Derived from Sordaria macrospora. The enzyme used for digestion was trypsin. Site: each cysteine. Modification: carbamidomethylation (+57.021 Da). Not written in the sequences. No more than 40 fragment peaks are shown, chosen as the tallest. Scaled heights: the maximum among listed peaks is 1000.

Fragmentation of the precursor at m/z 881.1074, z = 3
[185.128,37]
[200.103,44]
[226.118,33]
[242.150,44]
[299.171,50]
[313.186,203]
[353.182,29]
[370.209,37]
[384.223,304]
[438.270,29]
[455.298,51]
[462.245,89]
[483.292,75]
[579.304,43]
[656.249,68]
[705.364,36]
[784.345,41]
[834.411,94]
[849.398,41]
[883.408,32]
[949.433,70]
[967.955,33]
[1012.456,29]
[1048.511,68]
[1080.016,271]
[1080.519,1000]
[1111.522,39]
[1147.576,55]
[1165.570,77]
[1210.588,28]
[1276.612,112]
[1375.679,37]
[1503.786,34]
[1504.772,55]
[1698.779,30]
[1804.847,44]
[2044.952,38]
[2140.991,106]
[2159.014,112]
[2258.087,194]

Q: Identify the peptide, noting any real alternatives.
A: ALQAVPQEGEDKVEVVDEKDWTR [99%]

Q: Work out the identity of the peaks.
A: b4 384.22, y18^2 1080.02, b3 313.19, y19 2258.09, y18 2159.01, y10 1276.61, y18-H2O 2140.99, y6 834.41, y3 462.25, b5 483.29, y7 949.43, int. PQEGED 656.25, y8 1048.51, y9 1147.58, a5 455.30, int. QAV 299.17, y15 1804.85, int. LQ 242.15, int. QA 200.10, y17-NH3 2044.95, y11 1375.68, b2 185.13, y5 705.36, y12 1503.79, int. PQ 226.12, y5^2 353.18

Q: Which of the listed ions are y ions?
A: y3, y5, y6, y7, y8, y9, y10, y11, y12, y15, y18 and y19.